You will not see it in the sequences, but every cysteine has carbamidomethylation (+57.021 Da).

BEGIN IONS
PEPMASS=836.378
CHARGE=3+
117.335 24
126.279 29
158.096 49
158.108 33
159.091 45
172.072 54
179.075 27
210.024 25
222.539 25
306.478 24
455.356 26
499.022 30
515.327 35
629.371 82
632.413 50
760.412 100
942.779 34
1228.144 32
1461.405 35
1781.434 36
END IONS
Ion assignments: y4+ 515.327, y5+ 629.371, y6+ 760.412, b2+ 172.072, immonium W 159.091
Possible identities:
#1 NGETYNGHLVSCDNWMNINLR, about even

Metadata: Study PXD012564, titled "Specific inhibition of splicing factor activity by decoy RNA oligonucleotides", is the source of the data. Derived from Homo sapiens. Experimental condition: strain: HEK293; material: nuclear extract; extract: biotinylated RNA oligonucleotide pull-down. Enzyme: trypsin. These spectra were measured on Q Exactive. Charge deconvolution was applied to those fragments whose charge was readable.